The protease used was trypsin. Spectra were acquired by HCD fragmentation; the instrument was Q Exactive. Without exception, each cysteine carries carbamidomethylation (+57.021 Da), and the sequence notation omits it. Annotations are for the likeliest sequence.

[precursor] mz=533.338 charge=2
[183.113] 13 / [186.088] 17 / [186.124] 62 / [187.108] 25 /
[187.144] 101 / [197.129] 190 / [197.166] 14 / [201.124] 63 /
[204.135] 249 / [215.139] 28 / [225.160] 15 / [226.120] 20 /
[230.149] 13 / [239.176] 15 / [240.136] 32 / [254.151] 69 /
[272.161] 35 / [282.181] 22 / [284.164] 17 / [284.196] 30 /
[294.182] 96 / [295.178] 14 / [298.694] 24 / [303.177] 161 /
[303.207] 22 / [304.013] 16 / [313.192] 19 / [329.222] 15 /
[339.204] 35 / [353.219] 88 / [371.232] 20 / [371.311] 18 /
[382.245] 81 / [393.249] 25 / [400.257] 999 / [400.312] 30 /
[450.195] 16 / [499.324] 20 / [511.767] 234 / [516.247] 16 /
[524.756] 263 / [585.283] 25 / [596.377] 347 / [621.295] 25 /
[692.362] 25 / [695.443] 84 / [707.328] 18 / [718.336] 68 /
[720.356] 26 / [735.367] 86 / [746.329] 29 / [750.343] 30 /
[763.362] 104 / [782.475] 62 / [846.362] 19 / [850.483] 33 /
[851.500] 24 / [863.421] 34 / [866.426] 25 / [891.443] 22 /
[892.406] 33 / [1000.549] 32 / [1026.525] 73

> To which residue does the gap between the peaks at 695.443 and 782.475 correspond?
The peaks are 87.032 apart, matching serine (S) with residue mass 87.032.

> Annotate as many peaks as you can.
183.113 -> internal-LS-H2O, 186.124 -> y2-H2O, 187.108 -> y2-NH3, 197.129 -> internal-VP, 201.124 -> internal-LS, 204.135 -> y2, 254.151 -> internal-PVG, 284.164 -> internal-SVP, 284.196 -> b3, 294.182 -> internal-PVP, 298.694 -> y6^2+, 303.207 -> y3, 353.219 -> b4-H2O, 371.232 -> b4, 382.245 -> y4-H2O, 393.249 -> internal-VPVP, 400.257 -> y4, 499.324 -> y5, 596.377 -> y6, 695.443 -> y7, 782.475 -> y8

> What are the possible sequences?
GILSVPVPVGK
Estimated confidence: 99%